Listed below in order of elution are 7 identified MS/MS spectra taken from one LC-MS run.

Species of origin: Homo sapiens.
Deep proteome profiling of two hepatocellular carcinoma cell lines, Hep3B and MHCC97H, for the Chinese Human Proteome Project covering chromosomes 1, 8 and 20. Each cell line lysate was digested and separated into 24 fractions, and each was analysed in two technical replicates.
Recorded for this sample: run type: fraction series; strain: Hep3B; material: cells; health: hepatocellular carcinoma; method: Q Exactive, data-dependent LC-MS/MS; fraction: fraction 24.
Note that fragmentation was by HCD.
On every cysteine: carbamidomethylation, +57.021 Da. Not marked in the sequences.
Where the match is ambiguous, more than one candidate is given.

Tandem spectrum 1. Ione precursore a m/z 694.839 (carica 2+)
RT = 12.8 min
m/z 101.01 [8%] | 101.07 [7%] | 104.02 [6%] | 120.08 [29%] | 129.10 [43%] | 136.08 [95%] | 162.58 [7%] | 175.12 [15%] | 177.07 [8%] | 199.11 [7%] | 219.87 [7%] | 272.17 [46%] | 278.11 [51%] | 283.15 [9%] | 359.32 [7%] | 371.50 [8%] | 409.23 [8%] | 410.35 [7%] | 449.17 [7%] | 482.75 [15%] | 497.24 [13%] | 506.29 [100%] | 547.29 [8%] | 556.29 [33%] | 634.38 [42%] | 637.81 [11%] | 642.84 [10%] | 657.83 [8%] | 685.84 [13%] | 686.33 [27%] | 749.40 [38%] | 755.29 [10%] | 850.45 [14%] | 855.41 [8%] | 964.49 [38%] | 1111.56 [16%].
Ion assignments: 175.12 = y1, 272.17 = y2, 409.23 = y3, 506.29 = y4, 634.38 = y5, 749.40 = y6, 850.45 = y7, 964.49 = y8, 482.75 = y8^2, 1111.56 = y9, 556.29 = y9^2, 637.81 = y10^2, 278.11 = b3, 755.29 = b7, 547.29 = y9-H2O^2, 657.83 = y11-NH3^2, 685.84 = parent-H2O^2, 686.33 = parent-NH3^2, 120.08 = immonium F, 136.08 = immonium Y
Proposed sequence: GGYFNTDKPHPR - 99%
Formula: C62H89N19O18 | Share of listed intensity explained: 79% | Source protein: Fatty acid CoA ligase Acsl3 (ACSL3, O95573)

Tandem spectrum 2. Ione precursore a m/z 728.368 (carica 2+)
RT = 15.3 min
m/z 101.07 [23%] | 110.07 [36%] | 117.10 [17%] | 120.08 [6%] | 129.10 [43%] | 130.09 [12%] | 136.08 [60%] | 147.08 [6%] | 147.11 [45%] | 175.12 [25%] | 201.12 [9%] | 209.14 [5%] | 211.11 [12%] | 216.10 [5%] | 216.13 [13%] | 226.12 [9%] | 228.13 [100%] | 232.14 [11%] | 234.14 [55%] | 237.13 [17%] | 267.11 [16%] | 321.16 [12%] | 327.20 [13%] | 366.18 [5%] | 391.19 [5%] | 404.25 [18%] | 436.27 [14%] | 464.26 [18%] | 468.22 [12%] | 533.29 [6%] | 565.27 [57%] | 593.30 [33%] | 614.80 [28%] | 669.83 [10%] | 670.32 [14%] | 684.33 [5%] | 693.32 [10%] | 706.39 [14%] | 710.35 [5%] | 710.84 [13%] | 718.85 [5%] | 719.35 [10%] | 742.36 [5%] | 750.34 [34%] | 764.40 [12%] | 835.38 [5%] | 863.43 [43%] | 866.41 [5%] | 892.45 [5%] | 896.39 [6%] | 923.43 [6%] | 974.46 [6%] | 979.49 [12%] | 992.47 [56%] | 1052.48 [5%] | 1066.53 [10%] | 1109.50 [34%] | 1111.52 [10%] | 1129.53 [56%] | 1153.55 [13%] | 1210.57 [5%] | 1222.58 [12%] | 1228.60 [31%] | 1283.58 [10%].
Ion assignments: 147.11 = y1, 234.14 = y2, 404.25 = y4, 533.29 = y5, 693.32 = y6, 750.34 = y7, 863.43 = y8, 992.47 = y9, 1129.53 = y10, 565.27 = y10^2, 1228.60 = y11, 614.80 = y11^2, 228.13 = b2, 327.20 = b3, 464.26 = b4, 593.30 = b5, 706.39 = b6, 1052.48 = b9, 1109.50 = b10, 1222.58 = b11, 129.10 = y1-H2O, 130.09 = y1-NH3, 216.13 = y2-H2O, 974.46 = y9-H2O, 1111.52 = y10-H2O, 669.83 = y12-H2O^2, 670.32 = y12-NH3^2, 211.11 = b2-NH3, 436.27 = a4, 201.12 = internal IS, 209.14 = internal VH-CO, 237.13 = internal VH, 267.11 = internal HE, 366.18 = internal VHE, 101.07 = immonium Q, 110.07 = immonium H
Proposed sequence: VQVHELGCEGISK - 99%
Formula: C61H102N18O21S | Share of listed intensity explained: 75% | Source protein: Protein transport protein Sec23A (SEC23A, Q15436)

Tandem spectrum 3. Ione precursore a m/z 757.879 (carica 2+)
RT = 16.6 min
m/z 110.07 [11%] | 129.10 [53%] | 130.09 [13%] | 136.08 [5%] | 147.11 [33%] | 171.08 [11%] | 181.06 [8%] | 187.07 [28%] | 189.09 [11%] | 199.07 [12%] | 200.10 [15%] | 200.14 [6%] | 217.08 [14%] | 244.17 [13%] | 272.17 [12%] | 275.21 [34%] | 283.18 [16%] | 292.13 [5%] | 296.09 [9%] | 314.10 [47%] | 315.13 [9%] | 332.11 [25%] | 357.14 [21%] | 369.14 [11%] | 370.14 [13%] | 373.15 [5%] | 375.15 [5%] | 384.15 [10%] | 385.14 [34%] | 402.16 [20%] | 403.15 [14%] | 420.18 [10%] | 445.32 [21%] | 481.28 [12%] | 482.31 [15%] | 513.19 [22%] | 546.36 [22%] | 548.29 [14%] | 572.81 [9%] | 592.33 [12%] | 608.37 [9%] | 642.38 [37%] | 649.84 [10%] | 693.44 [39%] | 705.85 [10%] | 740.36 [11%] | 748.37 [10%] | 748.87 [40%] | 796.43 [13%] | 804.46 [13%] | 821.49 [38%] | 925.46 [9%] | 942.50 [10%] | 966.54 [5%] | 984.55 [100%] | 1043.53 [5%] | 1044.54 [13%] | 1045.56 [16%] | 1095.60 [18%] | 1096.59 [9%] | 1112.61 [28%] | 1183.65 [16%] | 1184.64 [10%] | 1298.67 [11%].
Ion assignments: 147.11 = y1, 275.21 = y2, 445.32 = y4, 546.36 = y5, 693.44 = y6, 821.49 = y7, 984.55 = y8, 1112.61 = y9, 1183.65 = y10, 592.33 = y10^2, 1298.67 = y11, 649.84 = y11^2, 217.08 = b2, 332.11 = b3, 129.10 = y1-H2O, 130.09 = y1-NH3, 804.46 = y7-NH3, 966.54 = y8-H2O, 548.29 = y9-NH3^2, 199.07 = b2-H2O, 314.10 = b3-H2O, 385.14 = b4-H2O, 513.19 = b5-H2O, 189.09 = a2, 748.87 = parent-H2O^2, 187.07 = internal DA, 200.10 = internal AQ, 292.13 = internal QY, 315.13 = internal DAQ, 402.16 = internal SDAQ, 136.08 = immonium Y
Proposed sequence: ESDAQYQFTGIKK - 99%
Formula: C67H103N17O23 | Share of listed intensity explained: 66% | Source protein: ATP synthase F(0) complex subunit k, mitochondrial (ATP5MK, Q96IX5)

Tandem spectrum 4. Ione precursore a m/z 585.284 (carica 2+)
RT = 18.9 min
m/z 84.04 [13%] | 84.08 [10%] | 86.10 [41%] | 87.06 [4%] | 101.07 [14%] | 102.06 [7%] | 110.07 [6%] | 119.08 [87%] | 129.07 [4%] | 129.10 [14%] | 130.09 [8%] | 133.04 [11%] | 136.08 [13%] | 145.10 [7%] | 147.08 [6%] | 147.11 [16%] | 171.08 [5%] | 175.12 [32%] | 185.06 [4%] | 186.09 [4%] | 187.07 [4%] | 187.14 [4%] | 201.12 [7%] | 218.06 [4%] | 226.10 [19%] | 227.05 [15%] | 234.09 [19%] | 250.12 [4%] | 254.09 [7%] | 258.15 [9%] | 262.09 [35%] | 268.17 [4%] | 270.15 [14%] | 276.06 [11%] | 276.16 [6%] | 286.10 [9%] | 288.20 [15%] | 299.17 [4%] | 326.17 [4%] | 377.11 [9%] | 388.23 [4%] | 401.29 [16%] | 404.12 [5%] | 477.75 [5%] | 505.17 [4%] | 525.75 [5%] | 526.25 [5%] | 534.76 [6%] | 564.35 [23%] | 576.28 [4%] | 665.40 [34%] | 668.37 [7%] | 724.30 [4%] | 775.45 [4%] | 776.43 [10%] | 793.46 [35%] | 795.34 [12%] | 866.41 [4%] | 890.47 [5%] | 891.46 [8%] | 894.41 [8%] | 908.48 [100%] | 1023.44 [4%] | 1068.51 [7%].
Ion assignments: 175.12 = y1, 288.20 = y2, 401.29 = y3, 564.35 = y4, 665.40 = y5, 793.46 = y6, 908.48 = y7, 1068.51 = y8, 534.76 = y8^2, 262.09 = b2, 377.11 = b3, 505.17 = b4, 775.45 = y6-H2O, 776.43 = y6-NH3, 388.23 = y6-H2O^2, 890.47 = y7-H2O, 891.46 = y7-NH3, 525.75 = y8-H2O^2, 526.25 = y8-NH3^2, 234.09 = a2, 576.28 = parent-H2O^2, 276.06 = internal CD, 404.12 = internal CDQ, 84.04 = immonium Q-NH3, 86.10 = immonium L/I, 101.07 = immonium Q, 133.04 = immonium C(cam), 136.08 = immonium Y
Proposed sequence: TCDQTYLLR - 99%
Formula: C49H80N14O17S | Share of listed intensity explained: 59% | Source protein: LanC-like protein 2 (LANCL2, Q9NS86)

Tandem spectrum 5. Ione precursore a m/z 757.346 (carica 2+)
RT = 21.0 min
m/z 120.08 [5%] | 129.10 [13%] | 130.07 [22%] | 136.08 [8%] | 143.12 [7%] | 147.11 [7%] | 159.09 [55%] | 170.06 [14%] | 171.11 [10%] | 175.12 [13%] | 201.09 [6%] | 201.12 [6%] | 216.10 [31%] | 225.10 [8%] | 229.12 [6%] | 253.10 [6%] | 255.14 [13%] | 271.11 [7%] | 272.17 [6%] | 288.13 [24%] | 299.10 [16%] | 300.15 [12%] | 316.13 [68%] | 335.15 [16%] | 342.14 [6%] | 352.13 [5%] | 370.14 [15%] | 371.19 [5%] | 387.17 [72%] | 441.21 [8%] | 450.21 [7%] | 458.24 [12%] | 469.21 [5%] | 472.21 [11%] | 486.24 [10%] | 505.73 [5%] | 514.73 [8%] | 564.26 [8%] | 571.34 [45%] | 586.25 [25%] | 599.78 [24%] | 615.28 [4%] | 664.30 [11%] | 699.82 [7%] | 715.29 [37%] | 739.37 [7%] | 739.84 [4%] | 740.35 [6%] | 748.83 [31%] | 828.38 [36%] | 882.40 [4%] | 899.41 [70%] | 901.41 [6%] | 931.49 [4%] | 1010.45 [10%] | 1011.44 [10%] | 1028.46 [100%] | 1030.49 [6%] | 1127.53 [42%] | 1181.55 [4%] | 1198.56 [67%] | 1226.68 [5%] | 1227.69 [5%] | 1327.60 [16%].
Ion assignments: 175.12 = y1, 335.15 = y2, 472.21 = y3, 586.25 = y4, 715.29 = y5, 828.38 = y6, 899.41 = y7, 450.21 = y7^2, 1028.46 = y8, 514.73 = y8^2, 1127.53 = y9, 564.26 = y9^2, 1198.56 = y10, 599.78 = y10^2, 1327.60 = y11, 664.30 = y11^2, 316.13 = b2, 387.17 = b3, 486.24 = b4, 615.28 = b5, 1010.45 = y8-H2O, 1011.44 = y8-NH3, 505.73 = y8-H2O^2, 288.13 = a2, 458.24 = a4, 748.83 = parent-NH3^2, 143.12 = internal AV-CO, 171.11 = internal AV, 201.09 = internal EA, 201.12 = internal VE-CO, 229.12 = internal VE, 300.15 = internal EAV, 371.19 = internal AVEA, 159.09 = immonium W
Proposed sequence: WEAVEALENHCR - 99%
Formula: C64H96N20O21S | Share of listed intensity explained: 74% | Source protein: Mannosyl-oligosaccharide 1,2-alpha-mannosidase IA (MAN1A1, P33908)

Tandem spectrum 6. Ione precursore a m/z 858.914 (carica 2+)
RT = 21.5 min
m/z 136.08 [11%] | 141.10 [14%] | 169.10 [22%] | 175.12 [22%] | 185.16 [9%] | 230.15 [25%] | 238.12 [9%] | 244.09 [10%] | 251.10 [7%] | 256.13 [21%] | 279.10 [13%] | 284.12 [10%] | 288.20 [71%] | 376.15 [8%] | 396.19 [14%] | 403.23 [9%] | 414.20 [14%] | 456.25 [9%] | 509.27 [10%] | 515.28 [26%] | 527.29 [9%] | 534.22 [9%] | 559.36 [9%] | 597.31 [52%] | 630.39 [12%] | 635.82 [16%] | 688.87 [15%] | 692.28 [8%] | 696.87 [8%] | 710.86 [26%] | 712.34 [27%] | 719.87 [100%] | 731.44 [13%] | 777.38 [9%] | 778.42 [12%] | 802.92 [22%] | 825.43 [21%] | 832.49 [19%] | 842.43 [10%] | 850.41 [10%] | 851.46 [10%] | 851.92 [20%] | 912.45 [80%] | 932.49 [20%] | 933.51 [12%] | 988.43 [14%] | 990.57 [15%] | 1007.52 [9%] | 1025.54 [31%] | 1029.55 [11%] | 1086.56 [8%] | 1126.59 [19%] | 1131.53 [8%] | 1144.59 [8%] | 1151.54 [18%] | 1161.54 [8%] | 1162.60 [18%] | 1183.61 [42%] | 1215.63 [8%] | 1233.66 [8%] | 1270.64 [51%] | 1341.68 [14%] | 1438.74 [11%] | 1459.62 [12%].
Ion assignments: 175.12 = y1, 288.20 = y2, 403.23 = y3, 597.31 = y5, 712.34 = y6, 825.43 = y7, 912.45 = y8, 1025.54 = y9, 1126.59 = y10, 1183.61 = y11, 1270.64 = y12, 635.82 = y12^2, 1341.68 = y13, 1438.74 = y14, 719.87 = y14^2, 777.38 = y15^2, 279.10 = b2, 376.15 = b3, 534.22 = b5, 692.28 = b7, 1007.52 = y9-H2O, 710.86 = y14-H2O^2, 251.10 = a2, 141.10 = internal PA-CO, 169.10 = internal PA, 238.12 = internal PAS-H2O, 256.13 = internal PAS, 284.12 = internal DPA, 414.20 = internal PASGT, 527.29 = internal PASGTI, 136.08 = immonium Y
Proposed sequence: YDPASGTISLDGHDIR - 99%
Formula: C73H113N21O27 | Share of listed intensity explained: 64% | Source protein: ATP-binding cassette sub-family B member 10, mitochondrial (ABCB10, Q9NRK6)

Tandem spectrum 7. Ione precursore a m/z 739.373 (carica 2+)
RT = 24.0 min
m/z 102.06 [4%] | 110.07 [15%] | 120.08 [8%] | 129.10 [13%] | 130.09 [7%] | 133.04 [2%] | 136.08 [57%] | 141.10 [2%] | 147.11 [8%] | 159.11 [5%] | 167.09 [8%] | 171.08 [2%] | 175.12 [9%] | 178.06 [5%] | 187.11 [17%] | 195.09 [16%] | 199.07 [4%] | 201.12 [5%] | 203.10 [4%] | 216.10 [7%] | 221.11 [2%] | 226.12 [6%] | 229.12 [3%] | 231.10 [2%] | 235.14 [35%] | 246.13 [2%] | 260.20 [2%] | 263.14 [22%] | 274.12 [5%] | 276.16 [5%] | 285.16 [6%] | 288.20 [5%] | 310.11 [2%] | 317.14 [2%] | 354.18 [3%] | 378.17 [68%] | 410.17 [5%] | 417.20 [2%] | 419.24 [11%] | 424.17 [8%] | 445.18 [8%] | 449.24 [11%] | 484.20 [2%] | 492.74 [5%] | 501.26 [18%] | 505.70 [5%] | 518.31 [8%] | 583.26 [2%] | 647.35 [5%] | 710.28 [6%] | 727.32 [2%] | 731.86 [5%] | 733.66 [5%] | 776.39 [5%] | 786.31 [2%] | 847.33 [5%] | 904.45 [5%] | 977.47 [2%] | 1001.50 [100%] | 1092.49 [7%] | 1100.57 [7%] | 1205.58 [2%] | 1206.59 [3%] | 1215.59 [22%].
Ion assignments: 175.12 = y1, 419.24 = y3, 518.31 = y4, 647.35 = y5, 776.39 = y6, 904.45 = y7, 1001.50 = y8, 501.26 = y8^2, 1100.57 = y9, 1215.59 = y10, 263.14 = b2, 378.17 = b3, 492.74 = y8-NH3^2, 235.14 = a2, 201.12 = internal EV-CO, 226.12 = internal PQ, 229.12 = internal EV, 484.20 = internal PQEE, 102.06 = immonium E, 120.08 = immonium F, 136.08 = immonium Y
Proposed sequence: YVDVPQEEVPFR - 99%
Formula: C68H100N16O21 | Share of listed intensity explained: 64% | Source protein: Tubulin-specific chaperone cofactor E-like protein (TBCEL, Q5QJ74)
Further peaks fit a co-eluting peptide: GHDDLGDHYLDCGDLSNALK (3+), giving 147.11 = y1, 195.09 = b2, 260.20 = y2, 310.11 = b3, 710.28 = b7, 847.33 = b8, 977.47 = y9, 1092.49 = y10, 1205.58 = y11